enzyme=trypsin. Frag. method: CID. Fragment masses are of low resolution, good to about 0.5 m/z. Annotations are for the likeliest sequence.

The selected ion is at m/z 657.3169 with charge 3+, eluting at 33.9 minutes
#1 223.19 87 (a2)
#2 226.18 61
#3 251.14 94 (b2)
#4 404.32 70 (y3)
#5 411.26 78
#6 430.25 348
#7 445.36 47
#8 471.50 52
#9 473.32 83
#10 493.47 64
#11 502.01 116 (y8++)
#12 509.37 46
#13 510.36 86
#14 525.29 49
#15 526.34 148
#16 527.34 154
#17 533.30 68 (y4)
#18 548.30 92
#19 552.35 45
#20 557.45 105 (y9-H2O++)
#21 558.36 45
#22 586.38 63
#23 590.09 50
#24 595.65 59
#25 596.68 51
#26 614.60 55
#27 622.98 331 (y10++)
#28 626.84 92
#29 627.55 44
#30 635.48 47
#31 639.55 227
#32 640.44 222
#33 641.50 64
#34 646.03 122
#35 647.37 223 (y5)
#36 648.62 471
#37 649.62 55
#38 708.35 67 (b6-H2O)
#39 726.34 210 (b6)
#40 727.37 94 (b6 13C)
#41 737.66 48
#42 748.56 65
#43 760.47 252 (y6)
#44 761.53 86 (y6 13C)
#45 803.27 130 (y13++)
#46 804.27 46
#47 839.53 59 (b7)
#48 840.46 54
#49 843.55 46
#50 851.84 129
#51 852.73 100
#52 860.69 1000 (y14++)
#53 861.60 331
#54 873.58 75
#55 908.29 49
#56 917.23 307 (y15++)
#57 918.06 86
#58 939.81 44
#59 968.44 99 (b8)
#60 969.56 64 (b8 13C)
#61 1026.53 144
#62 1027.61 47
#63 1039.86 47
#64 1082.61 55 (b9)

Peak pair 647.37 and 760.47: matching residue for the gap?
They sit 113.10 apart, and that matches leucine or isoleucine (L/I) (residue mass 113.08).

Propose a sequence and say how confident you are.
HIDMNDLENKLNETQR
P(correct): 0.99

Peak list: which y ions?
y3, y4, y5, y6, y8, y10, y13, y14 and y15.